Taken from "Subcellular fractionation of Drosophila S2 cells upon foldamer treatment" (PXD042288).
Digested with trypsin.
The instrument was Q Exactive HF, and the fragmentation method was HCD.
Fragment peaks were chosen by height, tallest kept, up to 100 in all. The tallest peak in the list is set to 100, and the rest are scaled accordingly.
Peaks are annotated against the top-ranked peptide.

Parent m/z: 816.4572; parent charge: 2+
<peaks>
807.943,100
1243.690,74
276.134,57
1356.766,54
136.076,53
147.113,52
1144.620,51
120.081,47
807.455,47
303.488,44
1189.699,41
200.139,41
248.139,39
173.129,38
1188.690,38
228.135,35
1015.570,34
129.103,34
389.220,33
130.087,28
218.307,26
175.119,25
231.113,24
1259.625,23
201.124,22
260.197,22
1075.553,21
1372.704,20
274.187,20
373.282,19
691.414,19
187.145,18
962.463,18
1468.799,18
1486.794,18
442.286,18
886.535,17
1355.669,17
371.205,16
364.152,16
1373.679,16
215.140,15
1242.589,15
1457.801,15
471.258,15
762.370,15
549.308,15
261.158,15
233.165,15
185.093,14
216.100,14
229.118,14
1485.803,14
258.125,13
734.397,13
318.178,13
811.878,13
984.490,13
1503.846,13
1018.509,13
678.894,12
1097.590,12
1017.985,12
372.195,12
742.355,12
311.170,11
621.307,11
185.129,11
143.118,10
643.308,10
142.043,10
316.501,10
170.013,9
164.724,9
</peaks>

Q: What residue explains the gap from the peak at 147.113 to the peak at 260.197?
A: The match is leucine or isoleucine (L/I): gap 113.084, residue mass 113.084.

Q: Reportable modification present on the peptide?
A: No, there is none to report.

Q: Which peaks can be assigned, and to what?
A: 120.081 -> immonium F, 129.103 -> y(1)-H2O, 130.087 -> y(1)-NH3, 147.113 -> y(1), 201.124 -> internal VE-CO, 229.118 -> internal VE, 233.165 -> internal FI-CO, 248.139 -> a(2), 258.125 -> b(2)-H2O, 260.197 -> y(2), 261.158 -> internal FI, 276.134 -> b(2), 371.205 -> b(3)-H2O, 372.195 -> b(3)-NH3, 373.282 -> y(3), 389.220 -> b(3), 471.258 -> b(4)-NH3, 621.307 -> b(10)-H2O 2+, 678.894 -> y(11) 2+, 734.397 -> b(12)-H2O 2+, 807.455 -> p-H2O 2+, 807.943 -> p-NH3 2+, 886.535 -> y(7), 1015.570 -> b(8), 1242.589 -> b(10)-NH3, 1243.690 -> y(10), 1259.625 -> b(10), 1355.669 -> b(11)-NH3, 1356.766 -> y(11), 1372.704 -> b(11), 1457.801 -> a(12), 1485.803 -> b(12), 1486.794 -> b(12) 13C, 1503.846 -> y(12)

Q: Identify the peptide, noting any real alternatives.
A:
  QFIVEELREDLLK: high